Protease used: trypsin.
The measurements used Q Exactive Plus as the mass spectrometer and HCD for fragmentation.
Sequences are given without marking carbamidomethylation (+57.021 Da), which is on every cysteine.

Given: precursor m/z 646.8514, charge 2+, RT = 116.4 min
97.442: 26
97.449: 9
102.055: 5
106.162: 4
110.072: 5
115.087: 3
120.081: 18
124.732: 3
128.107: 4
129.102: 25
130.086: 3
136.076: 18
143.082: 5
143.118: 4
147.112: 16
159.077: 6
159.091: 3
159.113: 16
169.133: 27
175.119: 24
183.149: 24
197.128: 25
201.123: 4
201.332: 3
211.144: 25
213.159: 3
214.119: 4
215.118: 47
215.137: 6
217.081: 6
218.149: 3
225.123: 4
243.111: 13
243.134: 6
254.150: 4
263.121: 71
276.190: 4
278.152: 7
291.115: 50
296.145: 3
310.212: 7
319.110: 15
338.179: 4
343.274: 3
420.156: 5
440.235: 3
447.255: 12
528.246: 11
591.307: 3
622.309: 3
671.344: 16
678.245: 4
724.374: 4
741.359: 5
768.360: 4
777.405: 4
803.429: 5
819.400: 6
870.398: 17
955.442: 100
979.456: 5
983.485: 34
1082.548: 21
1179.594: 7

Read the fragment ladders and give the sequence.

Neutral precursor mass: 1291.688 Da, from m/z 646.8514 at charge 2+.

Stepping through the y ions from the C-terminus, beginning from water plus a proton (19.018):
y1 147.112: +128.094 = K
y2 278.152: +131.040 = M
y4 528.246: +250.094 = a gap that fits S + Y (order open)
y6 741.359: +213.113 = a gap that fits G + R, or N + V (order open)
y7 870.398: +129.039 = E
y8 983.485: +113.087 = L/I
y9 1082.548: +99.063 = V
y10 1179.594: +97.046 = P
From the final y ion to the full peptide (MH+): 113.10 = L/I

We read the b series from the N-terminus, starting from a proton (1.007):
b2 211.144: +210.137 = a gap that fits L/I + P (order open)
b3 310.212: +99.068 = V

Partial sequence: LPVLE{213.113}{250.094}MK. Mass does not tell L from I, so L stands for either.

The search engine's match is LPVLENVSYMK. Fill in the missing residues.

213.113 = NV (calculated 213.111)
250.094 = SY (calculated 250.095)
Whole peptide: calculated 1291.685 Da, measured 1291.688.

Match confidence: confident
Fragment annotation: 983.485 (y(8)), 129.102 (y(1)-H2O), 211.144 (b(2)), 183.149 (a(2)), 1082.548 (y(9)), 136.076 (Imm-Y), 870.398 (y(7)), 147.112 (y(1)), 528.246 (y(4)), 310.212 (b(3)), 278.152 (y(2)), 1179.594 (y(10)), 102.055 (Imm-E), 741.359 (y(6)), 130.086 (y(1)-NH3)